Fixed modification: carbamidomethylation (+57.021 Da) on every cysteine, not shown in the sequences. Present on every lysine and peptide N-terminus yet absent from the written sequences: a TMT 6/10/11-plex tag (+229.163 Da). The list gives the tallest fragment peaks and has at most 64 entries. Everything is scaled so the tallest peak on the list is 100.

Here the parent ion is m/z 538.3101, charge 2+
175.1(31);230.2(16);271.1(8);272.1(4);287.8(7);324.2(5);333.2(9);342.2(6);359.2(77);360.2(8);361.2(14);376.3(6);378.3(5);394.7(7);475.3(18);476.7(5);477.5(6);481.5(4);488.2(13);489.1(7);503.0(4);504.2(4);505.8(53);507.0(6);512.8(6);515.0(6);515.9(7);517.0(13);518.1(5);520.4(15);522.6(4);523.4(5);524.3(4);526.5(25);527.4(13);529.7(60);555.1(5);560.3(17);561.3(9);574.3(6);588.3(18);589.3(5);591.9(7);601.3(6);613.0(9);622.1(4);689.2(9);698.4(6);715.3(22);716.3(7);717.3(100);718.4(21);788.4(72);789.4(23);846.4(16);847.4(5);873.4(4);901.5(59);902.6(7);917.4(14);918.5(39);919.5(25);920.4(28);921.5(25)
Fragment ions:
y1 +R	175.1
y3 +AL	359.2
y4 +E	488.2
y5 +I	601.3
y6 +N	715.3
b1 +M	361.2
b2 +N	475.3
b3 +I	588.3
b4 +E	717.3
b5 +A	788.4
b6 +L	901.5
y2-NH3	271.1
y3-NH3	342.2
y6-NH3	698.4
a1	333.2
a3	560.3
a6	873.4
p-H2O 2+	529.7
y3 iso1	360.2
b3 iso1	589.3
y6 iso1	716.3
b4 iso1	718.4
b5 iso1	789.4
b6 iso1	902.6
Possible sequences:
1) MNIEALR: secure
Formula: C43[13C]4H83N12[15N]O13S
Calculated monoisotopic mass: 1074.6059 Da
Bond coverage: 6 of 6
From protein: Alpha-catulin (CTNNAL1, Q9UBT7)
Location: 301-307
Organism: Homo sapiens
Measured neutral mass: 1074.606 Da

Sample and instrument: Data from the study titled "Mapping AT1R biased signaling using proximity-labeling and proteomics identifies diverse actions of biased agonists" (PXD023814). Species: Homo sapiens. Conditions of this sample: material: cells (streptavidin-enriched proximity-labeled proteins); genotype: doxycycline-inducible AT1R-APEX overexpression; extract: biotin-streptavidin enrichment; method: TMT multiplexed labeling, Orbitrap. Proteolytic enzyme: trypsin. Fragmented by CID. MS2 resolution: low (0.5 m/z tolerance).